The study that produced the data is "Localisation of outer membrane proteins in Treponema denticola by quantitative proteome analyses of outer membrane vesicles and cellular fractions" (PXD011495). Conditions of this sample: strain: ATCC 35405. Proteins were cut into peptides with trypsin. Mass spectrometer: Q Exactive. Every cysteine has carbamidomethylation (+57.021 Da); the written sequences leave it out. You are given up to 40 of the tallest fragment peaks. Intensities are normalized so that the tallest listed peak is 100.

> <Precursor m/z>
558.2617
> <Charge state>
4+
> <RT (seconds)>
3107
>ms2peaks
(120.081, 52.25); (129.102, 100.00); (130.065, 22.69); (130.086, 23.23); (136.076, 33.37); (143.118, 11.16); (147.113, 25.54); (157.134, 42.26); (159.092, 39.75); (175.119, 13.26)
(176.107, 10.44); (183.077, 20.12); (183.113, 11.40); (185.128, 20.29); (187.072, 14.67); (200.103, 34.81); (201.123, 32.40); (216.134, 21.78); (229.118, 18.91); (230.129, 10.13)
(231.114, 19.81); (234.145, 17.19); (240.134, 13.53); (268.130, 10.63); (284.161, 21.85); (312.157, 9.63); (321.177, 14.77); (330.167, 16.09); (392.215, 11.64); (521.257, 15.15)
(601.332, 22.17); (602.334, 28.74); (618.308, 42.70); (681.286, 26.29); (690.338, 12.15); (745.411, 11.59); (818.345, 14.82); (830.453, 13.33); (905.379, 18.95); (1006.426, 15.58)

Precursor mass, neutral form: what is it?
Subtract 1.00728 from the m/z and multiply the result by 4: 2229.018 Da.

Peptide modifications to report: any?
No.

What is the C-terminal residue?
Lysine [K].

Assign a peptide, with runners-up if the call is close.
IAQFTSKDFWTSHCEASSK, 99%

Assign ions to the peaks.
120.081 F immonium | 129.102 y1-H2O | 130.086 y1-NH3 | 147.113 y1 | 157.134 a2 | 159.092 W immonium | 185.128 b2 | 216.134 y2-H2O | 234.145 y2 | 321.177 y3 | 392.215 y4 | 521.257 y5 | 681.286 y6 | 818.345 y7 | 905.379 y8 | 1006.426 y9